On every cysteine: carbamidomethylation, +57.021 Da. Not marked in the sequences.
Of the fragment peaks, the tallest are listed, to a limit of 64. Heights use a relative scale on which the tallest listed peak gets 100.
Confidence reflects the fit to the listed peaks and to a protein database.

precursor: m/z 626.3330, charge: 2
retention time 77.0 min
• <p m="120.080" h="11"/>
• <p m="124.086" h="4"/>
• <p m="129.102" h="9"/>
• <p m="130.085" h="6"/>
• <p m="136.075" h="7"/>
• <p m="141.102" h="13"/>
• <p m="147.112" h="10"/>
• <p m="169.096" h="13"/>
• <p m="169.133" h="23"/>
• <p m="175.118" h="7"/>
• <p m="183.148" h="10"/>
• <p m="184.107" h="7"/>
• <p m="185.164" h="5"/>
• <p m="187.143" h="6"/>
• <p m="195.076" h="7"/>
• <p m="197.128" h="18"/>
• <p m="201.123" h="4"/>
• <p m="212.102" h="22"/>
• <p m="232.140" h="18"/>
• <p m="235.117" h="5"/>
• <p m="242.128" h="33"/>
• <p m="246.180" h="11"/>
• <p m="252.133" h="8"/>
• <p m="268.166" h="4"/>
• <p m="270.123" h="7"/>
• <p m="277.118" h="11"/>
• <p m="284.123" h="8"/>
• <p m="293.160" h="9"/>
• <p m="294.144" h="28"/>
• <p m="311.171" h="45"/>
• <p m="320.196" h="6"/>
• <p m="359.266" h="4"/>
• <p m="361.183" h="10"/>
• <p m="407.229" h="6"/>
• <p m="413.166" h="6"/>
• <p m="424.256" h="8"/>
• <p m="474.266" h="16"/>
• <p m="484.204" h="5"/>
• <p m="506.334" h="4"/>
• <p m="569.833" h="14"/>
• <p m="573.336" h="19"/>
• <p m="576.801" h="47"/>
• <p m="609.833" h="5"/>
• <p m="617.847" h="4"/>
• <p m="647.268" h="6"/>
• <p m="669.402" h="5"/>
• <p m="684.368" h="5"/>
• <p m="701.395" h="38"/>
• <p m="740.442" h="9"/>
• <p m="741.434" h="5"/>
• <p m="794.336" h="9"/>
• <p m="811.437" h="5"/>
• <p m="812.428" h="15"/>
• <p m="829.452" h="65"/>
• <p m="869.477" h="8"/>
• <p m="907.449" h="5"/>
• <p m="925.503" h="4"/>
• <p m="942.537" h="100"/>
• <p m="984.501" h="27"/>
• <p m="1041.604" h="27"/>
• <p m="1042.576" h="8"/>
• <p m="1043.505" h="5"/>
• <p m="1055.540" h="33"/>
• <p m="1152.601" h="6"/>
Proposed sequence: VPADEAYFIVK [high]
Mods: none
Elemental formula: C60H90N12O17
Calculated mass: 1250.6547 Da
Mass error: -2.6 ppm
Explained intensity: 29%
Backbone bonds with an ion: 10 of 10
Source protein: FERM, ARHGEF and pleckstrin domain-containing protein 2 (FARP2, O94887)
Location: 531-541
Observed mass: 1250.651 Da
Residues whose order the peaks leave open: none
Fragment assignments:
147.112 → y1
246.180 → y2
359.266 → y3
506.334 → y4
669.402 → y5
740.442 → y6
869.477 → y7
984.501 → y8
1055.540 → y9
1152.601 → y10
576.801 → y10++
197.128 → b2
268.166 → b3
129.102 → y1-H2O
130.085 → y1-NH3
169.133 → a2
284.123 → int. PAD
413.166 → int. PADE
484.204 → int. PADEA
647.268 → int. PADEAY
120.080 → imm F
136.075 → imm Y
Probable co-eluting peptide: NPVLQQVLEGR (2+), giving y1 175.118, b2 212.102, y2 232.140, b3 311.171, y3 361.183, b4 424.256, y4 474.266, y5 573.336, y6 701.395, y7 829.452, y8 942.537, y9 1041.604

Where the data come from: Organism: Homo sapiens. Recorded for this sample: material: retinal pigment epithelium, organelle-enriched fraction; clinical group: early AMD (Minnesota Grading System stage 2). Proteolysis was carried out with trypsin. The instrument in this experiment was Orbitrap Fusion Lumos.